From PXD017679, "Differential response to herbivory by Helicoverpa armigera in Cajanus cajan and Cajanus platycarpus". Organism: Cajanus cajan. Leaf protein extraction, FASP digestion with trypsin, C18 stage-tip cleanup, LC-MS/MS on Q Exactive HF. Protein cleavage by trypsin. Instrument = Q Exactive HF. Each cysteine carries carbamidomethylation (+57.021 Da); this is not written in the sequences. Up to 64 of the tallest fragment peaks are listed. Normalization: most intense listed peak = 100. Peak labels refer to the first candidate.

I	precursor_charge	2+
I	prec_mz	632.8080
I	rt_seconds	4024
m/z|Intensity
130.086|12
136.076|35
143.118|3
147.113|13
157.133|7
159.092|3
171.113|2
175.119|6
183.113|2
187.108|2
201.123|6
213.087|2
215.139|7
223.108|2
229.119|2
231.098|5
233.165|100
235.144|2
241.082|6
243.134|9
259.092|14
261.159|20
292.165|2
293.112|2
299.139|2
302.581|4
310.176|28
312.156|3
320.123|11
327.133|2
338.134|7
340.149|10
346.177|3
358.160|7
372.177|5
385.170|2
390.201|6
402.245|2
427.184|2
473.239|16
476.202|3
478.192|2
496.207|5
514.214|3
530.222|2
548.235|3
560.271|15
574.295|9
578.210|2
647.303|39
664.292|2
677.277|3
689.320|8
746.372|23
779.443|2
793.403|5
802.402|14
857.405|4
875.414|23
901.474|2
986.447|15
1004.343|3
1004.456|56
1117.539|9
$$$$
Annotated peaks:
ion	m/z
y1 +K	147.113
y2 +Y	310.176
y3 +Y	473.239
y4 +S	560.271
y5 +S	647.303
y6 +V	746.372
y7 +E	875.414
y8 +E	1004.456
y9 +L	1117.539
b2 +FL	261.159
b3 +E	390.201
y1-NH3	130.086
y2-H2O	292.165
y7-H2O	857.405
y8-H2O	986.447
a2	233.165
int(VS)	187.108
int(EV-CO)	201.123
int(LE-CO)	215.139
int(EV)	229.119
int(EE-CO)	231.098
int(EE-H2O)	241.082
int(LE)	243.134
int(EE)	259.092
int(YY-CO)	299.139
int(SSY-H2O)	320.123
int(YY)	327.133
int(SSY)	338.134
int(EEV-H2O)	340.149
int(EEV)	358.160
int(LEE)	372.177
immonium Y	136.076
ID: FLEEVSSYYK - 99%
Formula: C60H85N11O19 | Backbone bonds with an ion: 9 of 9 | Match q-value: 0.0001 | Source protein: NADP-dependent oxidoreductase P2 (KK1_019703, A0A151TDH3) | Stretches of unproven order: none